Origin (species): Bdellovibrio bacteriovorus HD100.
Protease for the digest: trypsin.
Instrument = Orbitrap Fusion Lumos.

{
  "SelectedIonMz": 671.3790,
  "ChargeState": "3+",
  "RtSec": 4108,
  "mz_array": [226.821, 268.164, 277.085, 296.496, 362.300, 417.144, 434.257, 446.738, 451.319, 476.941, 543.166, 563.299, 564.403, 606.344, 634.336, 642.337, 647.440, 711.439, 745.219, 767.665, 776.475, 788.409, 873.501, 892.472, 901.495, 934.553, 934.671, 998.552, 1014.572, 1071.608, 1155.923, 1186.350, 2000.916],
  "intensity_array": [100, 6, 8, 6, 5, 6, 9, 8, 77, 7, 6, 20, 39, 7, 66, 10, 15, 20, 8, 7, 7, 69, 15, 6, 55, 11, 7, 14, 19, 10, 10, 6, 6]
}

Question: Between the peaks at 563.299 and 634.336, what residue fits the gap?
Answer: The gap is 71.037, which matches alanine (A), residue mass 71.037.

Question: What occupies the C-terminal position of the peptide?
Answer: That is lysine (K).

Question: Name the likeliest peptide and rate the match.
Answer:
- [TMTpro]-EEAPGLLGTEM[Oxidation]IK[TMTpro] (confidence 99%)

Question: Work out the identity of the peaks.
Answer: int(PGL) at 268.164 | int(EM[Oxidation]) at 277.085 | b1+ at 434.257 | y1+ at 451.319 | b2+ at 563.299 | y2+ at 564.403 | a3+ at 606.344 | b3+ at 634.336 | y3-CH4SO+ at 647.440 | y3+ at 711.439 | b5+ at 788.409 | a6+ at 873.501 | b6+ at 901.495 | y6-CH4SO+ at 934.553 | y6+ at 998.552 | b7+ at 1014.572 | b8+ at 1071.608

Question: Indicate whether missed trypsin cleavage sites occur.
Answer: Missed cleavages: none.

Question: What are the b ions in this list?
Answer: b1, b2, b3, b5, b6, b7 and b8.